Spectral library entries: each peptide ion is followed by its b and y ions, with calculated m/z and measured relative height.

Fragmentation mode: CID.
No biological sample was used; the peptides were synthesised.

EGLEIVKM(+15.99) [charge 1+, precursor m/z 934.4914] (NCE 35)
294.15 = 31 <y2+>
300.16 = 5 <b3+>
393.22 = 44 <y3+>
429.20 = 18 <b4+>
506.30 = 26 <y4+>
542.28 = 50 <b5+>
635.34 = 6 <y5+>
641.35 = 100 <b6+>
748.43 = 7 <y6+>
769.45 = 36 <b7+>
805.45 = 26 <y7+>

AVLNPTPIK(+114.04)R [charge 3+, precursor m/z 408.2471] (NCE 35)
171.11 = 32 <b2+>
175.12 = 1 <y1+>
284.20 = 23 <b3+>
314.20 = 36 <y4++>
398.24 = 9 <b4+>
413.25 = 17 <y6++>
417.26 = 3 <y2+>
470.27 = 13 <y7++>
495.29 = 2 <b5+>
526.81 = 100 <y8++>
530.34 = 1 <y3+>
576.35 = 2 <y9++>
596.34 = 6 <b6+>
627.39 = 53 <y4+>
825.49 = 3 <y6+>

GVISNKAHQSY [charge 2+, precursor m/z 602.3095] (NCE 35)
182.08 = 4 <y1+>
269.11 = 5 <y2+>
270.18 = 7 <b3+>
357.21 = 5 <b4+>
397.17 = 13 <y3+>
404.23 = 8 <b8++>
424.21 = 5 <y7++>
467.72 = 100 <y8++>
471.26 = 2 <b5+>
511.77 = 46 <b10++>
524.26 = 76 <y9++>
534.23 = 19 <y4+>
573.80 = 2 <y10++>
670.39 = 17 <b7+>
733.36 = 9 <y6+>
807.45 = 51 <b8+>
847.41 = 16 <y7+>
934.44 = 40 <y8+>
935.51 = 18 <b9+>
1047.52 = 8 <y9+>